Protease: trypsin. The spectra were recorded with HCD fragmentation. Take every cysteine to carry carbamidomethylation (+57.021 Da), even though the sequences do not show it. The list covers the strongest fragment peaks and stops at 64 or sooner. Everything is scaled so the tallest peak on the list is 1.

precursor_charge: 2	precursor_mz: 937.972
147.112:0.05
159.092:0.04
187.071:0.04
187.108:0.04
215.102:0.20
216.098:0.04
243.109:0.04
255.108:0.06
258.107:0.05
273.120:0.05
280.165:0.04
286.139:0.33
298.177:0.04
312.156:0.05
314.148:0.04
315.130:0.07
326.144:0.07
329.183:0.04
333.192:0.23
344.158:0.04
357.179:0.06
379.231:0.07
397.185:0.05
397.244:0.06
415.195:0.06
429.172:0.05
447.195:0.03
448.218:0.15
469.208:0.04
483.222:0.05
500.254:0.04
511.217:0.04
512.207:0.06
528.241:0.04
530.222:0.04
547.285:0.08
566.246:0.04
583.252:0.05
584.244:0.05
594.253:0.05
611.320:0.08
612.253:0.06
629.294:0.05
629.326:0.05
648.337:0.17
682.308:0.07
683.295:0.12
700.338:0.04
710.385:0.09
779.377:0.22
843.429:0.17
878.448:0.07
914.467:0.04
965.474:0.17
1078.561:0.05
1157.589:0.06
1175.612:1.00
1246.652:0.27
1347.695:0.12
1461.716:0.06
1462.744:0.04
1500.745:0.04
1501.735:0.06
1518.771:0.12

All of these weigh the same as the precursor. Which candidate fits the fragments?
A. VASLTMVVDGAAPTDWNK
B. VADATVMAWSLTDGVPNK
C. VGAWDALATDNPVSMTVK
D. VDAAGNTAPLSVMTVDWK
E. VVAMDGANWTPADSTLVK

Which one? D, VDAAGNTAPLSVMTVDWK.

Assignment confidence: 99%
Fragment annotation: y_10 (1175.61), b_3 (286.14), y_11 (1246.65), y_2 (333.19), y_6 (779.38), b_2 (215.10), y_5 (648.34), y_8 (965.47), y_3 (448.22), b_8-NH3 (683.30), y_12 (1347.70), y_14 (1518.77), y_4 (547.29), y_7 (878.45), internal DAAG (315.13), b_8-H2O (682.31), y_14-NH3 (1501.74), b_7-NH3 (612.25), internal PLSV (397.24), b_4 (357.18), y_10-H2O (1157.59), internal GNT-H2O (255.11), internal DAA (258.11), b_7 (629.29), y_9 (1078.56), internal GNT (273.12), y_1 (147.11), internal AGNT (344.16), internal PLS (298.18), internal DA (187.07), a_2 (187.11), internal NT (216.10), internal AAGN (314.15), imm(W) (159.09), y_14-H2O (1500.75), internal PLS-H2O (280.17), internal AGN (243.11), b_6-NH3 (511.22), b_6 (528.24), a_4 (329.18)